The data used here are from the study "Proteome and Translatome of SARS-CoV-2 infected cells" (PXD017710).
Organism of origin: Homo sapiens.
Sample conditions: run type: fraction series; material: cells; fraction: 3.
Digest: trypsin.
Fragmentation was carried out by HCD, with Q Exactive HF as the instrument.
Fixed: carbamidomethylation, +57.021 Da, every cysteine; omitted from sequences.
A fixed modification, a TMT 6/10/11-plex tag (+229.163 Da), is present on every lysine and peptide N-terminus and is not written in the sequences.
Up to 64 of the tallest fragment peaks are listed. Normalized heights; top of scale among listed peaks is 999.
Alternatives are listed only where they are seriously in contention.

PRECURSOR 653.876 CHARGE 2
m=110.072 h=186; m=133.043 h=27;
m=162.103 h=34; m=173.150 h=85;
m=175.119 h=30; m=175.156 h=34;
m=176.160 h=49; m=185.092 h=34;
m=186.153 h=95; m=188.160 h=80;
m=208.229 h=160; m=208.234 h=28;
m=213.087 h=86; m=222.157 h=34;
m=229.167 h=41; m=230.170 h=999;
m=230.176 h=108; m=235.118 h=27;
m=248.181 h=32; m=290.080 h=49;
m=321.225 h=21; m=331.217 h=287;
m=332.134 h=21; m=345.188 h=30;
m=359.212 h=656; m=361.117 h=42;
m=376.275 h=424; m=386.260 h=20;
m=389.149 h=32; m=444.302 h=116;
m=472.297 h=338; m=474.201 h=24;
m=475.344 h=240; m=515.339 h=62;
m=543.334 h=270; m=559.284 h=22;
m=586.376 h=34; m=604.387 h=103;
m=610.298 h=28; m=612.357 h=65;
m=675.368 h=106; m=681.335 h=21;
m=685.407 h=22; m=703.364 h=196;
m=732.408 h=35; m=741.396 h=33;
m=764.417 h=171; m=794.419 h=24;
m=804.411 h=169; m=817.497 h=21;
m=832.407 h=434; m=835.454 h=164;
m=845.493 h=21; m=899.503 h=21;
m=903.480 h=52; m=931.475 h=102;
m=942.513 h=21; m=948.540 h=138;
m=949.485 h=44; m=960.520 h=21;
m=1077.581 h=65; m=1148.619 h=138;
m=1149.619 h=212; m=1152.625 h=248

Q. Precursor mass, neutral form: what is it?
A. Taking the proton mass 1.00728 off the m/z and then multiplying by 2 gives 1305.737 Da.

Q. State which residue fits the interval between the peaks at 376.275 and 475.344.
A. The spacing of 99.069 matches valine (V), whose residue mass is 99.068.

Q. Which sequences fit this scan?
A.
  ELACEVK, 0.99

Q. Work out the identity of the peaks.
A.
* 133.043 = imm C(cam)
* 230.170 = tag ion
* 290.080 = internal-CE
* 331.217 = a(1)
* 359.212 = b(1)
* 361.117 = internal-ACE
* 376.275 = y(1)
* 389.149 = internal-CEV
* 444.302 = a(2)
* 472.297 = b(2)
* 474.201 = internal-LACE
* 475.344 = y(2)
* 515.339 = a(3)
* 543.334 = b(3)
* 586.376 = y(3)-H2O
* 604.387 = y(3)
* 675.368 = a(4)
* 703.364 = b(4)
* 764.417 = y(4)
* 804.411 = a(5)
* 832.407 = b(5)
* 835.454 = y(5)
* 903.480 = a(6)
* 931.475 = b(6)
* 948.540 = y(6)